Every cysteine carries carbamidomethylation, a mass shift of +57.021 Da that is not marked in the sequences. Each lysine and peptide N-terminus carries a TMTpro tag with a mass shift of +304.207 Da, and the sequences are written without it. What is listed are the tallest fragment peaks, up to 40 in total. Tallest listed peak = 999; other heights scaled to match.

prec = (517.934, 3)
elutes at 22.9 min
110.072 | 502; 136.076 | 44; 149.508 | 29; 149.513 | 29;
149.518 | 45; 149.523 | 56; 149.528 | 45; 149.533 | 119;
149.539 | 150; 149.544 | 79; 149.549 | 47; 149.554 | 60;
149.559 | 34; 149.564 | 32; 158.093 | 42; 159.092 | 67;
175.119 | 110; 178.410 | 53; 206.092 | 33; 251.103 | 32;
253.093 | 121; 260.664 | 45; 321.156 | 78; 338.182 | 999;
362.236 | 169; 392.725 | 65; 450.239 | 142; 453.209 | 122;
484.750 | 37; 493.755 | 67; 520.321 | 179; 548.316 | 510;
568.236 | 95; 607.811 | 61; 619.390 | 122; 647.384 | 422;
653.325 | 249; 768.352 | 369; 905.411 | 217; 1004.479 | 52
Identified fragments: 175.119: y1, 338.182: y2, 453.209: y3, 653.325: y5, 768.352: y6, 905.411: y7, 1004.479: y8, 362.236: b1, 548.316: b2, 647.384: b3, 392.725: b4^2+, 450.239: b5^2+, 493.755: b6^2+, 607.811: b8^2+, 158.093: y1-NH3, 321.156: y2-NH3, 484.750: b6-H2O^2+, 520.321: a2, 619.390: a3, 253.093: int(HD), 110.072: imm H, 136.076: imm Y, 159.092: imm W
Matches:
#1 GWVHDSIDYR (99%)
Matched intensity: 83% | Organism: Homo sapiens | Observed mass: 1550.780 Da

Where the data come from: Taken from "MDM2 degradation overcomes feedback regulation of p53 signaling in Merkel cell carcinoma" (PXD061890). Organism: Homo sapiens. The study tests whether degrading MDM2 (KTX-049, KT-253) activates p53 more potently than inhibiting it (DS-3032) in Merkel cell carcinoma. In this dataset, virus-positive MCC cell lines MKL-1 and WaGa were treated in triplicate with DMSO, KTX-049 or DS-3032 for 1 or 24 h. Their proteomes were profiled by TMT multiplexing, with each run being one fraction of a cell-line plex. The proteins underwent trypsin digestion. Data were collected with HCD fragmentation on Orbitrap Fusion Lumos.